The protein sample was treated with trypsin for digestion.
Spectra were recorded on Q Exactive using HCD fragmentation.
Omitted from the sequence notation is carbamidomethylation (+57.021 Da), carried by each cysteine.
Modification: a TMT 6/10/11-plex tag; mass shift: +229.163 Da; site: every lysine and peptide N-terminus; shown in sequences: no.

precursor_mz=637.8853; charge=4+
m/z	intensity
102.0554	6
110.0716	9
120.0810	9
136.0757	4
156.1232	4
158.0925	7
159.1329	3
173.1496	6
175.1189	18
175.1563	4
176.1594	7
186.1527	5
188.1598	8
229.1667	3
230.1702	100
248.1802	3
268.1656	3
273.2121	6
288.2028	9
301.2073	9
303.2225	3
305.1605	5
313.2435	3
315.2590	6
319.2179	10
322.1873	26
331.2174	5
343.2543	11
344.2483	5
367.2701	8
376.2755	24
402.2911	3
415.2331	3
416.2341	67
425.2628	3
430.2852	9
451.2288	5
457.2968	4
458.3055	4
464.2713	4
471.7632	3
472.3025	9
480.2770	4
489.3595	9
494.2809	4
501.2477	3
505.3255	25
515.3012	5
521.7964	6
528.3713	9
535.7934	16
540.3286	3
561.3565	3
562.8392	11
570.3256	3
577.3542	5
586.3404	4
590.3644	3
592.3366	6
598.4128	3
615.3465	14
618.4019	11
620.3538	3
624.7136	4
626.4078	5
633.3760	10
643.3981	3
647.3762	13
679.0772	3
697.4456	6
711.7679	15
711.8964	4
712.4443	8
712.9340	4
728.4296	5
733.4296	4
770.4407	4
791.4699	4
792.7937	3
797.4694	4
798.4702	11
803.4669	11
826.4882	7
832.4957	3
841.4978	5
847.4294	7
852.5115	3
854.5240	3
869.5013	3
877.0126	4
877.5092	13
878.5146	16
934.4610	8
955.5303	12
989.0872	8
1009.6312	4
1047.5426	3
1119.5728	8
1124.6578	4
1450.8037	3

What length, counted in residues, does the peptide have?
15 residues long.

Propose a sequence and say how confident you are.
AN(+0.98)VAKPGLVDDFEKK - 0.99

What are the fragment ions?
{"tag ion": 230.1702, "b2": 416.2341, "y4++": 505.3255, "y1": 376.2755, "y13+++": 711.7679, "y10++": 803.4669, "y5++": 562.8392, "p-H2O++++": 633.3760, "b5++": 472.3025, "b1": 301.2073, "internal VAK": 528.3713, "imm F": 120.0810, "y2++": 367.2701, "a1": 273.2121, "imm E": 102.0554, "b3": 515.3012, "b4": 586.3404, "b11++": 770.4407, "b10++": 712.9340, "b7-H2O++": 540.3286, "internal PGL": 268.1656, "internal N(+0.98)VAK": 643.3981, "y6++": 620.3538}